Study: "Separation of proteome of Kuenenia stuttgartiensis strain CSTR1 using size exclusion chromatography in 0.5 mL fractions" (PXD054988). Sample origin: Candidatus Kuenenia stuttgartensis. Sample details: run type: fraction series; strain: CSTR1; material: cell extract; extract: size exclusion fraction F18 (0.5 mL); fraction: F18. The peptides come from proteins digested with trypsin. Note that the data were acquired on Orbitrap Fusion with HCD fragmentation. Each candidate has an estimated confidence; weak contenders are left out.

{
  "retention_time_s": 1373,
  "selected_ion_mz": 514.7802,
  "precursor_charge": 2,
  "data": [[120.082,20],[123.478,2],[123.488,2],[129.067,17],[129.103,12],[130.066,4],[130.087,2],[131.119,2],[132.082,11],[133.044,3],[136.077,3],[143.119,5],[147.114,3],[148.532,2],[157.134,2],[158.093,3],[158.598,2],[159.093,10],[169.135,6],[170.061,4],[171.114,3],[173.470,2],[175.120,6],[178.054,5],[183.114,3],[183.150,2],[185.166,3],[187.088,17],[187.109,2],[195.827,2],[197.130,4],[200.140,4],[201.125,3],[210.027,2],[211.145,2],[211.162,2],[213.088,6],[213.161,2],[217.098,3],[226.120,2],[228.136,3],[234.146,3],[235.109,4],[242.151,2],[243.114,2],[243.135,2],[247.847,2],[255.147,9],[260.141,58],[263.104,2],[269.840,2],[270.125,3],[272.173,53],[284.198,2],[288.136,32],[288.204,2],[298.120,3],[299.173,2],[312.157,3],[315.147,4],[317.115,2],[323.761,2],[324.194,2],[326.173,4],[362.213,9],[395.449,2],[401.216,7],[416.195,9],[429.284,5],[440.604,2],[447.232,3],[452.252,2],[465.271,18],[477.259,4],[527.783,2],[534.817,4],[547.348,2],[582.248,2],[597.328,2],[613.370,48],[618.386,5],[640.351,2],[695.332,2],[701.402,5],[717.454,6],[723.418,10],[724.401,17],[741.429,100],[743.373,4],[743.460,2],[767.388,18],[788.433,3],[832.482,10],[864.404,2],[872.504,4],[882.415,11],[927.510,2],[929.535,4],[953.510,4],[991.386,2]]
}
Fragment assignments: 158.09 y1-NH3, 159.09 immonium W, 175.12 y1, 185.17 internal VL-CO, 200.14 internal QV-CO, 213.16 internal VL, 228.14 internal QV, 243.14 internal LE, 255.15 y2-NH3, 260.14 a2, 270.13 b2-H2O, 272.17 y2, 288.14 b2, 315.15 internal WQ, 362.21 y6-H2O 2+, 401.22 y3, 416.20 b3, 613.37 y5, 723.42 y6-H2O, 724.40 y6-NH3, 741.43 y6, 927.51 y7
Shortlist:
- TWQVLEPR [very strong, 99%]
Theoretical neutral mass: 1027.5451 Da | Precursor error: +0.7 ppm | From protein: Uncharacterized protein (KsCSTR_28310, A0A2C9CJP8) | Species: Kuenenia stuttgartiensis | Measured neutral mass: 1027.546 Da